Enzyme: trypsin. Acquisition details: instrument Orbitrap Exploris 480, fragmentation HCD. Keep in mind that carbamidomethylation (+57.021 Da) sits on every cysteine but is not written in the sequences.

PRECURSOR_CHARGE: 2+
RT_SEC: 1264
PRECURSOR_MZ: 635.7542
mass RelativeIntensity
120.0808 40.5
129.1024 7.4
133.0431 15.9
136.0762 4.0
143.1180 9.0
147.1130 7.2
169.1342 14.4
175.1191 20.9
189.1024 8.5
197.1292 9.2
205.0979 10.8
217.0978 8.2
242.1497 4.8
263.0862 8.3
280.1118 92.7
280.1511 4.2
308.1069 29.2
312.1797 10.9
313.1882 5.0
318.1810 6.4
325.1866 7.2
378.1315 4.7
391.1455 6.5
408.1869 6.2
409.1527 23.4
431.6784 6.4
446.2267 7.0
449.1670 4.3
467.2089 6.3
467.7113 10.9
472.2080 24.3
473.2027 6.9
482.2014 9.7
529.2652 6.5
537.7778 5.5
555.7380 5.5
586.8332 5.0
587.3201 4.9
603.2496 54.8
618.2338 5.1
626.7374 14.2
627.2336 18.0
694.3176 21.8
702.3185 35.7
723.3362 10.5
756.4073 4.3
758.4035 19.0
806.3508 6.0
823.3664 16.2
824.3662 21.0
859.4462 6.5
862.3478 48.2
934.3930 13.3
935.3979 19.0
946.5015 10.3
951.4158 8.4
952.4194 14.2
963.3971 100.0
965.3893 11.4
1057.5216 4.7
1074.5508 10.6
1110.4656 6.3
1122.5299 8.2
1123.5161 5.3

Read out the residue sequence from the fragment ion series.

The precursor is at m/z 635.7542, its charge is 2+, and its neutral mass is 1269.494 Da.

y ions read from the C-terminal end; the starting point is water plus a proton (19.018):
y1 175.1191: +156.1013 = R
y2 312.1797: +137.0606 = H
y3 472.2080: +160.0283 = C(+57.02)
y4 603.2496: +131.0416 = M
y5 702.3185: +99.0689 = V
y6 862.3478: +160.0293 = C(+57.02)
y7 963.3971: +101.0493 = T
y8 1110.4656: +147.0685 = F
The gap from the last y ion to the whole peptide (MH+) is 160.04, which corresponds to C(+57.02)

With a proton (1.007) as the starting point, the b ladder from the N-terminus reads:
b2 308.1069: +307.0996 = a gap that may be C(+57.02) + F (this step gives no order)
b3 409.1527: +101.0458 = T

Calculated mass 1269.488 Da; matched peptide CFTCVMCHR.

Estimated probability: 0.99
Matched peaks: imm(F) = 120.08, a1 = 133.04, y1 = 175.12, a2 = 280.11, b2 = 308.11, y2 = 312.18, b3-H2O = 391.15, b3 = 409.15, y6(2+) = 431.68, y3 = 472.21, y7(2+) = 482.20, y8(2+) = 555.74, y4 = 603.25, p-NH3(2+) = 627.23, y5 = 702.32, y6 = 862.35, y7 = 963.40, y8 = 1110.47